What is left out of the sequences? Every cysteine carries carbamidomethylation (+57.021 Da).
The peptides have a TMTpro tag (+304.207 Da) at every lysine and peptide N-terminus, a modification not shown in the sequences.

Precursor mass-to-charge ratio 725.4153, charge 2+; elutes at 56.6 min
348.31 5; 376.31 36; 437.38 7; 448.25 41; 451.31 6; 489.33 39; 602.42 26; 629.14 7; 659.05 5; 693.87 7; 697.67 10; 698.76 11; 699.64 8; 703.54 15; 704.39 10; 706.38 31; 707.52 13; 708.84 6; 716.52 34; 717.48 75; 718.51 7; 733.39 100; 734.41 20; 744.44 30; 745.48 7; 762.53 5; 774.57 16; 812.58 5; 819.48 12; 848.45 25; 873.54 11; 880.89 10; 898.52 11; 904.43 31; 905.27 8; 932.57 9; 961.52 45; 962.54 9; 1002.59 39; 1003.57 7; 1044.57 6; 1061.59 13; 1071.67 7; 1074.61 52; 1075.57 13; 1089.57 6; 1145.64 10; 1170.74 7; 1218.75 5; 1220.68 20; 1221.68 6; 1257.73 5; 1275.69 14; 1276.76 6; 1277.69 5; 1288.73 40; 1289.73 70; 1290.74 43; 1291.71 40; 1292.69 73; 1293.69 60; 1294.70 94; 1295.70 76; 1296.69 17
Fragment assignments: 448.25 [y4]; 733.39 [y7 +GVE]; 848.45 [y8 +D]; 961.52 [y9 +I]; 1074.61 [y10 +I]; 376.31 [b1 +A]; 489.33 [b2 +I]; 602.42 [b3 +I]; 717.48 [b4 +D]; 774.57 [b5 +G]; 873.54 [b6 +V]; 1002.59 [b7 +E]; 1089.57 [b8 +S]; 1275.69 [b10 +VS]; 1071.67 [b8-H2O]; 1170.74 [b9-H2O]; 1257.73 [b10-H2O]; 348.31 [a1]; 1061.59 [a8]; 716.52 [precursor-H2O^2]; 718.51 [b4 M+1]; 734.41 [y7 M+1]; 962.54 [y9 M+1]; 1003.57 [b7 M+1]; 1075.57 [y10 M+1]; 1276.76 [b10 M+1]
Putative peptide: AIIDGVESVSR
P(correct): 99%
Formula: C56[13C]7H109N15[15N]2O21
Precursor error: +0.1 ppm
Intensity explained: 44%
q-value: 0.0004
Protein: Receptor-type tyrosine-protein phosphatase zeta (PTPRZ1, P23471)
Taxon: Homo sapiens
Measured neutral mass: 1448.816 Da
Order taken from the database: V9-S10

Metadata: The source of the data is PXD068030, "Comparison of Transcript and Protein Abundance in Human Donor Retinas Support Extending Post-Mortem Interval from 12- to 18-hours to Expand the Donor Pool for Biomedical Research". The sample analysed here came from Homo sapiens. Experimental condition: material: retina (macular punch inferior to fovea); mixed in multiplex: post-mortem interval 12 h and 18 h, 7 donors; fraction: high pH fraction 21% acetonitrile. The protein sample was treated with trypsin for digestion. The measurements used Orbitrap Eclipse as the mass spectrometer and CID for fragmentation. Fragments were measured at unit resolution, so match them within 0.5 m/z.